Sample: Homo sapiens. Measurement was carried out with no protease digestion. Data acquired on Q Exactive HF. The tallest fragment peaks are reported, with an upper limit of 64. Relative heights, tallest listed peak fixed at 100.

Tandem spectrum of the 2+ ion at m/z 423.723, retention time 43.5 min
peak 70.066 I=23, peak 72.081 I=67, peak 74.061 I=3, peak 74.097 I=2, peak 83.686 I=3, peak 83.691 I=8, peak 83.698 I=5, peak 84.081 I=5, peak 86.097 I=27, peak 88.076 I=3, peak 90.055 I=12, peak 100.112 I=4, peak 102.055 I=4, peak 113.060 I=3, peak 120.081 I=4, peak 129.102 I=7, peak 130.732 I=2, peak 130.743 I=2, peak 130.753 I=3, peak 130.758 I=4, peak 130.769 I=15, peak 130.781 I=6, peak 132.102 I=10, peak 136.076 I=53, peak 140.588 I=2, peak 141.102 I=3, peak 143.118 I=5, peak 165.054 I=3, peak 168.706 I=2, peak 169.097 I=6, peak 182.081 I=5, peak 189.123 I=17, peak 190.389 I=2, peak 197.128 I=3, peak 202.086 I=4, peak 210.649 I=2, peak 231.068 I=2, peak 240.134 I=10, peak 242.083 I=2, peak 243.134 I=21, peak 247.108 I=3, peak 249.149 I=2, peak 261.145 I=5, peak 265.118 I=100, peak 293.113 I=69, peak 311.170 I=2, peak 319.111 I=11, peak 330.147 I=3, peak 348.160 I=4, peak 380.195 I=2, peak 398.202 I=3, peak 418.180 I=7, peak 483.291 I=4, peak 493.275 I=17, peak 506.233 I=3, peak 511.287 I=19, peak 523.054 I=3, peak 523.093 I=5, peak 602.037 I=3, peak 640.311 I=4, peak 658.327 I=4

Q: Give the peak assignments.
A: immonium P = 70.066 | immonium V = 72.081 | immonium L/I = 86.097 | y1 = 90.055 | a2 = 141.102 | b2 = 169.097 | y2 = 189.123 | b3 = 240.134 | b4 = 311.170 | int SIM[Oxidation]-18 = 330.147 | int SIM[Oxidation] = 348.160 | b5-18 = 380.195 | b5 = 398.202 | a6 = 483.291 | b6-18 = 493.275 | b6 = 511.287 | b7-18 = 640.311 | b7 = 658.327

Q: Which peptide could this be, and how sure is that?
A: APAASIM[Oxidation]VA
Reliability: near certain, 99%

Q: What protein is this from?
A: Phospholipid phosphatase-related protein type 3 (PLPPR3, Q6T4P5), residues 83 to 91.

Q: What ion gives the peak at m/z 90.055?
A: Identity of m/z 90.055: y1 - the last residue (A), charge 1+.

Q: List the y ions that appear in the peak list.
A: y1 and y2.